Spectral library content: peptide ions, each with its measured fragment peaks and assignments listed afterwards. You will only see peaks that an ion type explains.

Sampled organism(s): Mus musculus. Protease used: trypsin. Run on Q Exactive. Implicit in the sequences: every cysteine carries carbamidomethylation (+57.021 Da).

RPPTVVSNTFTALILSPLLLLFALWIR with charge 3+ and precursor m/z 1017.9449
211.1427:9.5 = int(PL),227.1750:7.8 = int(LI)
288.2015:12.0 = y2,324.2268:11.0 = int(PLL)
474.2808:19.3 = y3,587.3634:15.4 = y4
591.8150:49.3 = b11-H2O++,600.8199:24.7 = b11++
627.3318:100.0 = b12-H2O++,636.3369:37.9 = b12++
650.3936:8.1 = b6,658.3972:18.4 = y5
684.3721:6.6 = b13-NH3++,692.8771:44.9 = b13++
749.4198:21.5 = b14++,805.4690:33.6 = y6
849.4819:9.6 = b16++,918.5607:21.7 = y7
952.5118:8.3 = b9,1031.6353:23.4 = y8
1099.5872:10.2 = b10,1144.7200:9.6 = y9
1271.6647:27.7 = b12,1354.8571:92.5 = y11
1384.7552:28.3 = b13,1441.8871:73.9 = y12
1497.8260:11.8 = b14,1554.9664:42.7 = y13
1610.9081:11.8 = b15,1668.0419:11.2 = y14
1697.9495:14.8 = b16
Confidence: 0.99

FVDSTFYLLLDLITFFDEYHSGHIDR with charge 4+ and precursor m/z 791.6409
219.1493:63.3 = a2,221.1285:24.0 = int(TF-CO)
227.1755:17.3 = int(LL),229.1179:25.0 = int(LD)
247.1440:22.1 = b2,249.1234:20.4 = int(TF)
290.1463:13.4 = y2,342.2024:39.4 = int(LLD)
362.1704:13.7 = b3,403.2284:11.1 = y3
455.2866:16.7 = int(LLLD),597.3124:26.3 = y5
614.7725:13.2 = y10++,679.3049:12.2 = b6-H2O
684.3428:51.0 = y6,688.3030:43.7 = y11++
761.8397:43.5 = y12++,762.3378:46.6 = y12++ iso1
803.3497:11.2 = y13-H2O++,812.3602:100.0 = y13++
821.4019:44.5 = y7,860.3854:26.6 = b7
868.9058:43.5 = y14++,925.4484:16.5 = y15++
925.9484:24.0 = y15++ iso1,955.4494:11.8 = b8-H2O
973.4703:27.5 = b8,982.9642:37.3 = y16++
1039.5033:27.3 = y17++,1086.5518:19.3 = b9
1096.0479:10.4 = y18++,1113.5051:19.2 = y9
1228.5371:30.6 = y10,1314.6609:13.0 = b11
1375.6050:32.7 = y11,1522.6765:13.3 = y12
1623.7319:24.2 = y13
Confidence: 0.99

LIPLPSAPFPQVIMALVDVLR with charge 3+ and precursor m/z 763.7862
175.1180:29.9 = y1,183.1483:38.8 = int(IP-CO)
199.1796:57.9 = a2,211.1431:45.1 = int(IP)
226.1177:63.9 = int(PQ),227.1744:32.3 = b2
324.2273:21.8 = b3,325.1857:33.8 = int(PQV)
387.2708:28.1 = y3,438.2696:15.5 = int(PQVI)
466.2619:15.3 = int(PLPSA),500.2490:16.3 = int(PSAPF)
502.2968:41.5 = y4,569.3080:14.4 = int(PFPQV)
601.3660:64.1 = y5,677.3930:17.7 = y12++
714.4496:61.8 = y6,785.4867:98.4 = y7
916.5238:100.0 = y8,1029.6106:59.0 = y9
1128.6802:26.0 = y10,1161.6689:16.5 = b11
1353.7777:19.6 = y12
Confidence: 0.99

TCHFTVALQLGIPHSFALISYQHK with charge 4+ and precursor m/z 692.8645
201.1220:18.7 = int(TV),235.1187:40.6 = int(PH)
242.1487:21.0 = int(LQ),284.1703:24.0 = y2
546.2129:18.2 = b4,653.3404:18.6 = int(PHSFAL)
662.3218:48.5 = y5,665.8451:21.0 = y11++
705.3659:26.2 = y12-H2O++,714.3734:100.0 = y12++
746.3166:24.5 = b6,775.4189:28.9 = y6
799.4364:20.4 = y14++,799.9308:24.7 = y14++ iso1
817.3616:92.1 = b7,855.9632:26.9 = y15++
856.4656:45.0 = y15++ iso1,888.4846:18.4 = y7
911.4921:34.7 = y16-NH3++,930.4449:38.0 = b8
959.5310:21.0 = y8,1058.5132:16.6 = b9
1193.6287:37.0 = y10,1427.7523:23.4 = y12
Confidence: 0.99